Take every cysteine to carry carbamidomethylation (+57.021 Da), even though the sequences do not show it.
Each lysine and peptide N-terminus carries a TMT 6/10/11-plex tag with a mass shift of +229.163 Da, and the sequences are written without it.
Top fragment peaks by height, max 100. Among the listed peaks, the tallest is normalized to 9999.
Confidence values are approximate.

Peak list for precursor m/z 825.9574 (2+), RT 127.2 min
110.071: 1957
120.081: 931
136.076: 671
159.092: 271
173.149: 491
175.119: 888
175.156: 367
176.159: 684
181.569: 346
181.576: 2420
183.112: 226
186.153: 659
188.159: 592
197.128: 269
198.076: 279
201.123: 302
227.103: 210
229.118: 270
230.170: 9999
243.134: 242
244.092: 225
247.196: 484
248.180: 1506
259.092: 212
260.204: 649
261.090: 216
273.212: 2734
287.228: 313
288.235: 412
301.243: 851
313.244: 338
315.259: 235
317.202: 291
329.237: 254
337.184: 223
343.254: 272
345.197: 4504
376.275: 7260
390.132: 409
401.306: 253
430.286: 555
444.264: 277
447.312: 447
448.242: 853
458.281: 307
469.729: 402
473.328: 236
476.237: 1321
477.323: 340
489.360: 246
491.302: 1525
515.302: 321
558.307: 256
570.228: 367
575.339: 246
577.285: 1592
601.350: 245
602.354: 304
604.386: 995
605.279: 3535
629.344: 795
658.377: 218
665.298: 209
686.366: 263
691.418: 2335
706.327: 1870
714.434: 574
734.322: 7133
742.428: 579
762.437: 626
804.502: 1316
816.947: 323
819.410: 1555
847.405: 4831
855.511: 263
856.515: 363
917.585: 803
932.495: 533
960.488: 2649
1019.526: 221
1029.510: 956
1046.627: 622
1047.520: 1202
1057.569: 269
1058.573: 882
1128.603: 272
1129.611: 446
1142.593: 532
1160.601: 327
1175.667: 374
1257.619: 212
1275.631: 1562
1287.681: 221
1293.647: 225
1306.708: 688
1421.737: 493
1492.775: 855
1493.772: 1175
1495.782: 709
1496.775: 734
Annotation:
ion	m/z
y1 +K	376.275
y2 +D	491.302
y3 +L	604.386
y4 +S	691.418
y5 +L	804.502
y6 +L	917.585
y7 +E	1046.627
y8 +E	1175.667
y9 +M	1306.708
b1 +D	345.197
b2 +M	476.237
b3 +E	605.279
b4 +E	734.322
b5 +L	847.405
b6 +L	960.488
b7 +S	1047.520
b8 +L	1160.601
b9 +D	1275.631
y7-17^2	515.302
b7-18	1029.510
b8-18	1142.593
b9-18	1257.619
a1	317.202
a2	448.242
a3	577.285
a4	706.327
a5	819.410
a6	932.495
a7	1019.526
p-18^2	816.947
LS-18 internal	183.112
LS internal	201.123
LD internal	229.118
EL internal	243.134
EE internal	259.092
ME internal	261.090
MEE internal	390.132
tag ion	230.170
What it could be: {"DMEELLSLDK": 0.99}
Elemental formula: C66[13C]8H125N13[15N]2O24S
Monoisotopic mass: 1649.8952 Da
Precursor error: +3.1 ppm
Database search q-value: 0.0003
Measured neutral mass: 1649.900 Da
Order not fixed by the main ion series: none

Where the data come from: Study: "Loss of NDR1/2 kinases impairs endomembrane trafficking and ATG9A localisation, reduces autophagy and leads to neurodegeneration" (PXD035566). Taxonomy: Mus musculus. Recorded for this sample: strain: C57BL/6J background; material: hippocampus; time: postnatal day 20; extract: total proteome (phospho-enrichment flow-through), high-pH reversed-phase fraction; tmt mix: 5 control and 5 Ndr1/2 double knockout hippocampi; fraction: high-pH fraction 4. Peptides were produced with trypsin as the protease. Acquisition: HCD on Orbitrap Eclipse.